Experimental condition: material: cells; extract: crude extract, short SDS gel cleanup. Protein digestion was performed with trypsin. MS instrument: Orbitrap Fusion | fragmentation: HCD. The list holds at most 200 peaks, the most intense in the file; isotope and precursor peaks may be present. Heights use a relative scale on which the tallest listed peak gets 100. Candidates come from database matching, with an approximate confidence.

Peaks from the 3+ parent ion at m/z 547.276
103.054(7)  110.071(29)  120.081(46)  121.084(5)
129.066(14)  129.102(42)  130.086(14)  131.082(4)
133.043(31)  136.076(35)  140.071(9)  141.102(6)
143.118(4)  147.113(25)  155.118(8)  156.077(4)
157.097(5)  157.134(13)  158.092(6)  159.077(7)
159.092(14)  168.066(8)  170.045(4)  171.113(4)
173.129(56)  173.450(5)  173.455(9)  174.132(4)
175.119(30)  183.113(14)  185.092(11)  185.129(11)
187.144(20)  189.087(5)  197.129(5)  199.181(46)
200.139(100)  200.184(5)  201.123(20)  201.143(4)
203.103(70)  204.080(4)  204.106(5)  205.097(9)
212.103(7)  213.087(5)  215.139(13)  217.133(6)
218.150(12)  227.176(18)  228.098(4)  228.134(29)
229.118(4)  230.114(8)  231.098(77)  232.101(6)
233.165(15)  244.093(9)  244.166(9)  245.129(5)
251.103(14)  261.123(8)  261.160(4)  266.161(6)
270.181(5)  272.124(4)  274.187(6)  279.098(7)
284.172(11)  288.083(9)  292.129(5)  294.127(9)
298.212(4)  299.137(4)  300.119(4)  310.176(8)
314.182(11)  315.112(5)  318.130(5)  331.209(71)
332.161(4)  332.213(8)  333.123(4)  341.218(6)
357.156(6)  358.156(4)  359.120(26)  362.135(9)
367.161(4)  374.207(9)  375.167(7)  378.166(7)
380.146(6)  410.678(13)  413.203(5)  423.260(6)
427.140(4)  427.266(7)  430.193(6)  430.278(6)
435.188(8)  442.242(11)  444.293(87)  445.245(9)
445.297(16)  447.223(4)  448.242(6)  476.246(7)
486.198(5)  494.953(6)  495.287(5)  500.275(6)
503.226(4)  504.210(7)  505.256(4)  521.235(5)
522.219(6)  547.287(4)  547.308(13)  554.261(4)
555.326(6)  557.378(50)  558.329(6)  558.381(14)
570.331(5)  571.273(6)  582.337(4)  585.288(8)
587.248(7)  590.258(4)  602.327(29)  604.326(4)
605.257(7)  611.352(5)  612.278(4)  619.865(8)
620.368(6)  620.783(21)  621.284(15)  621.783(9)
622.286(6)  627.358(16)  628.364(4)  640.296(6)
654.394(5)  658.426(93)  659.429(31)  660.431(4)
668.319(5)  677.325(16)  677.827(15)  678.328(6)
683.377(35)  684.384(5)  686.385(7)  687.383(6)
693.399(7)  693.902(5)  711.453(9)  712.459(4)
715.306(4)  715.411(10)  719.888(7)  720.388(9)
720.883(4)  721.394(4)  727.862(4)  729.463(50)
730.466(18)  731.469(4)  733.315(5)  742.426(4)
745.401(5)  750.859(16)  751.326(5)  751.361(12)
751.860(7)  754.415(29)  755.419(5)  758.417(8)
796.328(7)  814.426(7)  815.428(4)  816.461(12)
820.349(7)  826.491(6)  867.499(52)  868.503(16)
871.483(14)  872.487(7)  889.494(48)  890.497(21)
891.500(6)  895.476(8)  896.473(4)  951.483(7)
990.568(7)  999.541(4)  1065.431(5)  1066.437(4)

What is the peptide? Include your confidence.
TEFGSTQC[Carbamidomethyl]ATLIGVR
Estimated confidence: 0.99

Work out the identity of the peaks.
175.119: y1 +R; 274.187: y2 +V; 331.209: y3 +G; 444.293: y4 +I; 557.378: y5 +L; 658.426: y6 +T; 729.463: y7 +A; 889.494: y8 +C[Carbamidomethyl]; 445.245: y8^2; 231.098: b2 +TE; 378.166: b3 +F; 435.188: b4 +G; 522.219: b5 +S; 751.326: b7 +TQ; 158.092: y1-NH3; 314.182: y3-NH3; 427.266: y4-NH3; 711.453: y7-H2O; 871.483: y8-H2O; 999.541: y9-H2O; 500.275: y9-H2O^2; 213.087: b2-H2O; 504.210: b5-H2O; 605.257: b6-H2O; 733.315: b7-H2O; 1065.431: b10-H2O; 203.103: a2; 270.181: int IGV; 292.129: int FGS; 315.112: int C[Carbamidomethyl]AT-H2O; 333.123: int C[Carbamidomethyl]AT; 120.081: imm(F); 133.043: imm(C(cam)); 121.084: imm(F) M+1; 204.106: a2 M+1; 232.101: b2 M+1; 332.213: y3 M+1; 445.297: y4 M+1; 558.381: y5 M+1; 659.429: y6 M+1; 660.431: y6 M+2; 712.459: y7-H2O M+1; 730.466: y7 M+1; 731.469: y7 M+2; 872.487: y8-H2O M+1; 890.497: y8 M+1; 891.500: y8 M+2; 1066.437: b10-H2O M+1